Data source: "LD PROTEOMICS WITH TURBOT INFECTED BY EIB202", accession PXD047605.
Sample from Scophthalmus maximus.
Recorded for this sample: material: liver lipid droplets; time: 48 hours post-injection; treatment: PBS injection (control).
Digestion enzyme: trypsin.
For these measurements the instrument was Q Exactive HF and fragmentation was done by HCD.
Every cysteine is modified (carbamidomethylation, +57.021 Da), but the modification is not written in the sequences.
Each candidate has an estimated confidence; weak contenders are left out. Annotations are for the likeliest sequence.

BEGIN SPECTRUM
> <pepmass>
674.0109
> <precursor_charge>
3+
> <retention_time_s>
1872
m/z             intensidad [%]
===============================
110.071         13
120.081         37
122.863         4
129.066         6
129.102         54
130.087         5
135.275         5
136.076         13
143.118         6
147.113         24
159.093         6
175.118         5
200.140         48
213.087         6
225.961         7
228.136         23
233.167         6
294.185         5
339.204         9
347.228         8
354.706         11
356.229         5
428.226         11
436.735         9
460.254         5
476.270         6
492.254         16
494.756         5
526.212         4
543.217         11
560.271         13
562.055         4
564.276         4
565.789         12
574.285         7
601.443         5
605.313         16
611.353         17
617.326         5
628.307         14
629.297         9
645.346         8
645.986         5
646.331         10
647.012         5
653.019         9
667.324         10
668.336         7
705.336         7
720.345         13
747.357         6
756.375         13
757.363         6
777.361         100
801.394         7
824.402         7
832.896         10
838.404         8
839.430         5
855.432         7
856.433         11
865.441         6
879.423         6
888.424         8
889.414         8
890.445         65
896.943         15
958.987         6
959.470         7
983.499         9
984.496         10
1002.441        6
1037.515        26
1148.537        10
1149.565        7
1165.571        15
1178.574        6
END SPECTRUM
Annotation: 120.081 immonium F, 129.102 y1-H2O, 130.087 y1-NH3, 147.113 y1, 200.140 a2, 228.136 b2, 339.204 b3-NH3, 347.228 y3, 354.706 b7^2, 356.229 b3, 428.226 b8^2, 476.270 y4, 492.254 b9^2, 565.789 b10^2, 574.285 y10-H2O^2, 605.313 y5, 611.353 b6, 668.336 parent-NH3^3, 705.336 y12^2, 720.345 y6, 777.361 y7, 832.896 y15^2, 838.404 b8-NH3, 855.432 b8, 888.424 y16-NH3^2, 890.445 y8, 896.943 y16^2, 983.499 b9, 984.496 b9 isotope, 1037.515 y9, 1148.537 y10-NH3, 1165.571 y10
Matches:
* NLKPTGPM[+15.9949]QFLGDEETVK, probable
Matched intensity: 66%
Backbone bonds with an ion: 13 of 17
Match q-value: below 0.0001
Observed mass: 2019.011 Da